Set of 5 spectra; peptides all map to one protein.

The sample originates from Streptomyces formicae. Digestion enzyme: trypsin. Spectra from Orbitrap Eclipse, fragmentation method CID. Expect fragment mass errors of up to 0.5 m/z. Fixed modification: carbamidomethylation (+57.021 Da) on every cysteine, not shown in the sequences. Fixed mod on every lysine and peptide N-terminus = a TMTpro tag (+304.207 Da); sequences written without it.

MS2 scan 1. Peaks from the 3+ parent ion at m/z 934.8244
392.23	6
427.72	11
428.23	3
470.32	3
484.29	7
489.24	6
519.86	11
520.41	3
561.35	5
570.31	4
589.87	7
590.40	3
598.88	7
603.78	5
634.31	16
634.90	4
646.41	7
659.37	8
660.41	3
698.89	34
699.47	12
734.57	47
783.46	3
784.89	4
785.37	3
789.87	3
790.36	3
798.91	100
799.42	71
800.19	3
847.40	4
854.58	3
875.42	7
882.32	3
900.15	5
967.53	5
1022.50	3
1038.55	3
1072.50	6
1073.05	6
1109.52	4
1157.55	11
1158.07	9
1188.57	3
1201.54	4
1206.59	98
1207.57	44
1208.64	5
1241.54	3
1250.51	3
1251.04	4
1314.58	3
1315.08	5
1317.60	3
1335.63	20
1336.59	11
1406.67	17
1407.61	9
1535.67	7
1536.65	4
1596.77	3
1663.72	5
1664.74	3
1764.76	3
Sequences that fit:
1) DLLHAIATGAEAEPSFTDGLSVQR | 99%
Identified fragments:
- 427.72: b5++
- 484.29: b6++
- 489.24: y4
- 519.86: b7++
- 570.31: b8++
- 598.88: b9++
- 603.78: y11++
- 634.31: b10++
- 646.41: b3
- 659.37: y6
- 660.41: y6 iso1
- 698.89: b11++
- 734.57: b12++
- 783.46: b4
- 789.87: b13-H2O++
- 798.91: b13++
- 847.40: b14++
- 854.58: b5
- 875.42: y8
- 967.53: b6
- 1022.50: y9
- 1038.55: b7
- 1072.50: b18++
- 1109.52: y10
- 1157.55: b20++
- 1188.57: y11-H2O
- 1206.59: y11
- 1207.57: y11 iso1
- 1314.58: b23++
- 1317.60: y12-H2O
- 1335.63: y12
- 1336.59: y12 iso1
- 1406.67: y13
- 1407.61: y13 iso1
- 1535.67: y14
- 1536.65: y14 iso1
- 1596.77: b13
- 1663.72: y16
- 1664.74: y16 iso1
- 1764.76: y17

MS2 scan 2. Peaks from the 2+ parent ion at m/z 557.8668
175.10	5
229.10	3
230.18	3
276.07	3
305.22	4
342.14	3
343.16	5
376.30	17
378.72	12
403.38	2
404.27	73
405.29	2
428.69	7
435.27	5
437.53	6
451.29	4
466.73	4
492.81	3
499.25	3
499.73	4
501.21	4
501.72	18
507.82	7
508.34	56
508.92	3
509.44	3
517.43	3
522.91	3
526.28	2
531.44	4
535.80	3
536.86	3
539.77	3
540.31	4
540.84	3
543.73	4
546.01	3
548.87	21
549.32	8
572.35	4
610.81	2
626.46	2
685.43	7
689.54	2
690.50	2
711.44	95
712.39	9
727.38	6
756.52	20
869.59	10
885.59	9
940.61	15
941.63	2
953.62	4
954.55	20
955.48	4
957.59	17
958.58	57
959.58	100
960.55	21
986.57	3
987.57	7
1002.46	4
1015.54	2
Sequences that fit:
1) VPALALAR | 99%
Identified fragments:
- 175.10: y1
- 229.10: y2-NH3
- 376.30: a1
- 404.27: b1
- 405.29: b1 iso1
- 548.87: parent-H2O++
- 572.35: b3
- 685.43: b4
- 711.44: y7
- 712.39: y7 iso1
- 756.52: b5
- 869.59: b6
- 940.61: b7
- 941.63: b7 iso1

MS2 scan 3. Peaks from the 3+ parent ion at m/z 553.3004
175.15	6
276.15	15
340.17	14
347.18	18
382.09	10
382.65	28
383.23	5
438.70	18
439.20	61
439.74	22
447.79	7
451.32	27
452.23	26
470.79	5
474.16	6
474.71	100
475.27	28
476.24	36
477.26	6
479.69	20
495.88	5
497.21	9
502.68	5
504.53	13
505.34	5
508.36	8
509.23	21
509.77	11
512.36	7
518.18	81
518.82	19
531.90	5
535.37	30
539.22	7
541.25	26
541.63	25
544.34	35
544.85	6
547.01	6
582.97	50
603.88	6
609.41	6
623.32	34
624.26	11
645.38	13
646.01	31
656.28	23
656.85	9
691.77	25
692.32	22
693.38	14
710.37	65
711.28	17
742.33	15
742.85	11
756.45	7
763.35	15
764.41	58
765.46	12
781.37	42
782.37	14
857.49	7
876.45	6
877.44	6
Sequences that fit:
1) FPSGALASFEATR | 99%
Identified fragments:
- 175.15: y1
- 276.15: y2
- 347.18: y3
- 439.20: b6++
- 447.79: y8++
- 474.71: b7++
- 476.24: y4
- 477.26: y4 iso1
- 509.23: b8-H2O++
- 518.18: b8++
- 582.97: b9-H2O++
- 603.88: y12++
- 623.32: y5
- 624.26: y5 iso1
- 656.28: b10++
- 691.77: b11++
- 710.37: y6
- 711.28: y6 iso1
- 742.33: b12++
- 763.35: y7-H2O
- 764.41: b5
- 765.46: b5 iso1
- 781.37: y7
- 782.37: y7 iso1
- 876.45: y8-H2O

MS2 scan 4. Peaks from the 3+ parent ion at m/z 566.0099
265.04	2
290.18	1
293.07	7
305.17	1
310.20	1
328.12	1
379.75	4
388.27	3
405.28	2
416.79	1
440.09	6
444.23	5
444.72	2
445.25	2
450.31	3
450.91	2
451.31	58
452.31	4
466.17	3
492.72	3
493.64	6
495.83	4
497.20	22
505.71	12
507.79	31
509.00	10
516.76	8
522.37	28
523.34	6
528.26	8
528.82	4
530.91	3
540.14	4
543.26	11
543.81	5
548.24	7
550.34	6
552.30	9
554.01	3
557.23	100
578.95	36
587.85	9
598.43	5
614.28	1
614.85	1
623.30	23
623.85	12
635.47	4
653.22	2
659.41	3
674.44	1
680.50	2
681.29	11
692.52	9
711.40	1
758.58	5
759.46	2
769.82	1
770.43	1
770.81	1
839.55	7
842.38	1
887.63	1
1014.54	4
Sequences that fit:
1) VLAAVEESAAK | 99%
Identified fragments:
- 379.75: b5++
- 451.31: y1
- 452.31: y1 iso1
- 522.37: y2
- 523.34: y2 iso1
- 543.26: b8-H2O++
- 552.30: b8++
- 578.95: b9-H2O++
- 587.85: b9++
- 623.30: b10++
- 659.41: b4
- 758.58: b5
- 759.46: b5 iso1

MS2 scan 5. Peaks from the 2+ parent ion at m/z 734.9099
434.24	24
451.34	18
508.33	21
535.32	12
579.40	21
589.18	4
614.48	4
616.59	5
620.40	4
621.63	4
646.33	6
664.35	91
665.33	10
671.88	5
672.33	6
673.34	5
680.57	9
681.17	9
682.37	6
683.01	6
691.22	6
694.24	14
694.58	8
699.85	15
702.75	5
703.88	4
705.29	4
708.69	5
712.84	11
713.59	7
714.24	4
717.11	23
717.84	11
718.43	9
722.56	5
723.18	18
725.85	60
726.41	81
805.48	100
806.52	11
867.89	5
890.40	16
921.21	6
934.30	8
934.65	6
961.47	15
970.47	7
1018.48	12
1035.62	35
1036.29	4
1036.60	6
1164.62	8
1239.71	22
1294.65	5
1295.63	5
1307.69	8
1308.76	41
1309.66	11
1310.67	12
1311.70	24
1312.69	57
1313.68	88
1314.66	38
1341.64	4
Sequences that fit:
1) ETEPEAGK | 99%
Identified fragments:
- 434.24: b1
- 451.34: y1
- 508.33: y2
- 535.32: b2
- 579.40: y3
- 646.33: b3-H2O
- 664.35: b3
- 665.33: b3 iso1
- 725.85: parent-H2O++
- 805.48: y5
- 806.52: y5 iso1
- 890.40: b5
- 934.65: y6
- 961.47: b6
- 1018.48: b7
- 1035.62: y7

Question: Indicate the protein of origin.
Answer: Oxidoreductase (KY5_6929, A0A291QK96).

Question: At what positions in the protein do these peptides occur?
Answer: ETEPEAGK (3-10), VPALALAR (147-154), FPSGALASFEATR (274-286), DLLHAIATGAEAEPSFTDGLSVQR (365-388), VLAAVEESAAK (389-399).

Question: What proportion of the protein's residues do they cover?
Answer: 16% coverage, from 64 of 408 residues.